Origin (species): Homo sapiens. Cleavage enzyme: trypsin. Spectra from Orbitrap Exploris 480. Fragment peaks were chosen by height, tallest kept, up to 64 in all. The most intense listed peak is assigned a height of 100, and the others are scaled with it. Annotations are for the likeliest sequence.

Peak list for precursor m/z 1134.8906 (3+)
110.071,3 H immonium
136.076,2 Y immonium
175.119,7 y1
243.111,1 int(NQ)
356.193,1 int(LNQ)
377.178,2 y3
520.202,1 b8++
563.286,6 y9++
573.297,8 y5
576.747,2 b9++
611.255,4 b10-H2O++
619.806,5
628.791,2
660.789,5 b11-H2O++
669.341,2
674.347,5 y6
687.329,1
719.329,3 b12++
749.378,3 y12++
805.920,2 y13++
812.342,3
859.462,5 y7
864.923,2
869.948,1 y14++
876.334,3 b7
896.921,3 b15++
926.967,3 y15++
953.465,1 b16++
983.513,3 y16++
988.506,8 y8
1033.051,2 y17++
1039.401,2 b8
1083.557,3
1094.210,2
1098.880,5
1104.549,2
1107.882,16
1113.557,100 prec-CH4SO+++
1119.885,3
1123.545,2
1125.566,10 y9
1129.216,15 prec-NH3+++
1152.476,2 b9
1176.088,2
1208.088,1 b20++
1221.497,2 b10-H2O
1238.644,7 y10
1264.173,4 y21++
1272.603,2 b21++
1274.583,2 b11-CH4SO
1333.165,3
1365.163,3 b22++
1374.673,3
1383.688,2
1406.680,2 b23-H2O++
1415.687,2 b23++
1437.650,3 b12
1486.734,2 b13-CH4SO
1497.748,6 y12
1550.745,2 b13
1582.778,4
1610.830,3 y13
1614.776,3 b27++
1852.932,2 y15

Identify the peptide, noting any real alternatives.
RM[+15.9949]PC[+57.0215]AEDYLSVVLNQLC[+57.0215]VLHEK[+57.0215]TPVSDR
Confidence: high, 90%
Alternative assignments: none

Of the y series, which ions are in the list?
y1, y3, y5, y6, y7, y8, y9, y10, y12, y13, y14, y15, y16, y17 and y21.

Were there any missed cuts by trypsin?
Number missed: 1, directly after R1.